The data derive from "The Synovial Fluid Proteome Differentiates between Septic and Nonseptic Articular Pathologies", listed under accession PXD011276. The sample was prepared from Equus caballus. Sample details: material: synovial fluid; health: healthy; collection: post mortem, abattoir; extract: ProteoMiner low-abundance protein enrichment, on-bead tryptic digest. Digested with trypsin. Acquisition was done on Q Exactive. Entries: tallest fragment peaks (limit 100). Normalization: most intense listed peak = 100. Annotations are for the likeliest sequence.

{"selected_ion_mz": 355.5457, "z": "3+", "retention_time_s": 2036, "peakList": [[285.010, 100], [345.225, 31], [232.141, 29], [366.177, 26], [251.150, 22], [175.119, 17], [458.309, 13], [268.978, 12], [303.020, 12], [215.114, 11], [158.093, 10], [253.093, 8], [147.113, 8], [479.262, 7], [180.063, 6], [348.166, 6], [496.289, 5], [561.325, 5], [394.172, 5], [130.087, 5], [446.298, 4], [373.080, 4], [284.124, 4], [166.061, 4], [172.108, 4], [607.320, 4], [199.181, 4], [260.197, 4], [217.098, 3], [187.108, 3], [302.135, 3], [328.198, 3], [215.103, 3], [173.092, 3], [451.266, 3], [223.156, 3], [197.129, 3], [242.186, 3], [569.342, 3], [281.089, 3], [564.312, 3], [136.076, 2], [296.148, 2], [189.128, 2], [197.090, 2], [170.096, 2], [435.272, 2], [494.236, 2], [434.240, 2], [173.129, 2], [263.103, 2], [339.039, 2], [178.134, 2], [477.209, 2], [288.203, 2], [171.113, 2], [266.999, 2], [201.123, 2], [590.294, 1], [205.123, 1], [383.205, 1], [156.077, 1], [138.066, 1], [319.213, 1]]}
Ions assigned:
y1: 175.119
y2: 232.141
y3: 345.225
y4: 458.309
b2: 251.150
b3: 366.177
b4: 479.262
b5: 607.320
y1-NH3: 158.093
y2-NH3: 215.114
y3-NH3: 328.198
y5-NH3: 569.342
b3-H2O: 348.166
b5-NH3: 590.294
a2: 223.156
a4: 451.266
int. LG: 171.113
int. HD: 253.093
int. HDLQ: 494.236
Match: LHDLQLLGR (prob. 99%)
Mods: none; Precursor error: +1.4 ppm; Explained intensity: 45%; Backbone bonds with an ion: 7 of 8; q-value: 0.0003; Observed mass: 1063.615 Da